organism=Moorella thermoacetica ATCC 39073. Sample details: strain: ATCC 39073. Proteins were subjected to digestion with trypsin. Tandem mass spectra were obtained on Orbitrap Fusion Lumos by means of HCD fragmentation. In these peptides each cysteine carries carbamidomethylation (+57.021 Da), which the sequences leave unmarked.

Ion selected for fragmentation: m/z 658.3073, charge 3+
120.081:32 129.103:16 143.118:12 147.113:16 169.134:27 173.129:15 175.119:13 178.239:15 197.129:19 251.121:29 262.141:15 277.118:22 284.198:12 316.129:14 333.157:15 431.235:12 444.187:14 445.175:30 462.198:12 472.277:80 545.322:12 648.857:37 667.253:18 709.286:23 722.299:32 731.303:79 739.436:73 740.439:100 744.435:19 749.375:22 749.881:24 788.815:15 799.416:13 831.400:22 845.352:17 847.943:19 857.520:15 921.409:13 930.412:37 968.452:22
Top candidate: LGLLDPANVETYCGDGLK with a potassium ion in place of a proton (+37.956 Da); the site is not settled [35%]; or anything else [65%]
Peaks accounted for:
  129.103 y1-H2O
  143.118 a2
  147.113 y1
  284.198 b3
  722.299 y13-H2O++
  731.303 y13++
  788.815 y14++
  845.352 y15++
  921.409 y17-H2O++
  930.412 y17++